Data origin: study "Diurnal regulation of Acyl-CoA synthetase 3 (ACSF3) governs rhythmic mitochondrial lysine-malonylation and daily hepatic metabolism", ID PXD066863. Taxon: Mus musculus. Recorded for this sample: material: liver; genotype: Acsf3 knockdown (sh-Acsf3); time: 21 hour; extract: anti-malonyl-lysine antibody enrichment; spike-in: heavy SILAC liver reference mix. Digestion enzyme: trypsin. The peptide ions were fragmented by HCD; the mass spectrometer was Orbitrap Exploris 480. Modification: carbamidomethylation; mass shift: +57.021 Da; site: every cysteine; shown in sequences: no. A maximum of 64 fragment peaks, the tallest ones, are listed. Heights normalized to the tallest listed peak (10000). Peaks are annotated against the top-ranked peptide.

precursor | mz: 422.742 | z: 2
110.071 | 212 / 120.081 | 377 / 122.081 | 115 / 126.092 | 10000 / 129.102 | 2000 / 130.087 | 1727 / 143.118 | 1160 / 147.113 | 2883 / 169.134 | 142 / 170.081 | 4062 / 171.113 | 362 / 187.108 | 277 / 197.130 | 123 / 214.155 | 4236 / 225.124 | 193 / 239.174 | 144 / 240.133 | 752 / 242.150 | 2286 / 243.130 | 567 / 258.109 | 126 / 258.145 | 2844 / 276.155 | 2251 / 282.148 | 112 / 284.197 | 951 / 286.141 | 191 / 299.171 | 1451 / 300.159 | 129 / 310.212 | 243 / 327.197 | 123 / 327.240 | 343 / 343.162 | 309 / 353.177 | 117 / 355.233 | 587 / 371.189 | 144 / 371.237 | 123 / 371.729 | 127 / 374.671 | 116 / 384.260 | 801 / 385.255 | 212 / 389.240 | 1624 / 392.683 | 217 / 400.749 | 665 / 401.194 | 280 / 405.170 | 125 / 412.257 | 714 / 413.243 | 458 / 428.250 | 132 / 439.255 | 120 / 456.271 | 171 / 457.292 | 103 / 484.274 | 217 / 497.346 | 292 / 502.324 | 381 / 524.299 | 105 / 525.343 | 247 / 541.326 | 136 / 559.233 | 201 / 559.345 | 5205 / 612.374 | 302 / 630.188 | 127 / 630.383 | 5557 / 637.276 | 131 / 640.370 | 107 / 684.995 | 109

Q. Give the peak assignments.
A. 147.113: y(1) | 276.155: y(2) | 389.240: y(3) | 502.324: y(4) | 559.345: y(5) | 630.383: y(6) | 286.141: b(2) | 343.162: b(3) | 129.102: y(1)-18 | 130.087: y(1)-17 | 612.374: y(6)-18 | 187.108: a(1) | 258.145: a(2) | 242.150: AGL internal | 284.197: GLL internal | 355.233: AGLL internal | 413.243: GLLE internal

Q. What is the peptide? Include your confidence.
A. K[Malonyl]AGLLEK [99%]

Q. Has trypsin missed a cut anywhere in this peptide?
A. There are none.